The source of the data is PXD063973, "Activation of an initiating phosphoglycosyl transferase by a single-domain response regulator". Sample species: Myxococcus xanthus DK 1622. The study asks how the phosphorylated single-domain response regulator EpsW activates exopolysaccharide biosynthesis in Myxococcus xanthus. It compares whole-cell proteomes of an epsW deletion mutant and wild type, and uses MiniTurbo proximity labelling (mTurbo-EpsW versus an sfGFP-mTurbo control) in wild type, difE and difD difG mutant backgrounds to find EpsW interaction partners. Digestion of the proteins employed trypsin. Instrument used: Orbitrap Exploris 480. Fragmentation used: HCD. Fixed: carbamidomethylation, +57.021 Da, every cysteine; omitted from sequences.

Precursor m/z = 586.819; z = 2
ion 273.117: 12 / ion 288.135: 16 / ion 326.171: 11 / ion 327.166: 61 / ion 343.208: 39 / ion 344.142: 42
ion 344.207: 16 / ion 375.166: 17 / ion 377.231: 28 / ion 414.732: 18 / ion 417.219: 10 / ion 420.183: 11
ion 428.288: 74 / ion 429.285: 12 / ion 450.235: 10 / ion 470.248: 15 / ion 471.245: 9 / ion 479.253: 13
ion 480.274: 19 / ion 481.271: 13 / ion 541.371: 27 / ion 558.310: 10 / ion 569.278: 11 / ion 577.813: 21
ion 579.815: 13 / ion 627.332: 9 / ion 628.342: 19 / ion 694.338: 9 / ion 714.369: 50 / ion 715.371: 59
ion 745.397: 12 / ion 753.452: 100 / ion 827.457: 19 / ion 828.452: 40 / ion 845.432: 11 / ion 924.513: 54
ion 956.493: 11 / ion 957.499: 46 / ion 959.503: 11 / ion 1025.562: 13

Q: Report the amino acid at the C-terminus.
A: Lysine, i.e. K.

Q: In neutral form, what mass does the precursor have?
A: Mass (neutral) 1171.623 Da, computed as (m/z − 1.00728) × 2.

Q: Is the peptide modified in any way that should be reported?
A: The answer is no.

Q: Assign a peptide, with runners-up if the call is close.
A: FTGNPDIPIAK
Match confidence: 99%

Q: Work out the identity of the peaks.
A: 428.288 = y4+; 541.371 = y5+; 753.452 = y7+; 377.231 = y7++; 924.513 = y9+; 1025.562 = y10+; 420.183 = b4+; 288.135 = b3-H2O+; 577.813 = parent-H2O++; 273.117 = int. TGN; 326.171 = int. PDI

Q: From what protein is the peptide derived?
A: Vitamin B12-dependent ribonucleotide reductase (MXAN_2925, Q1D887), residues 829 to 839.

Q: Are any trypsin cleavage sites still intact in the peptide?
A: None present.

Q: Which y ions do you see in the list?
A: y4, y5, y7, y9 and y10.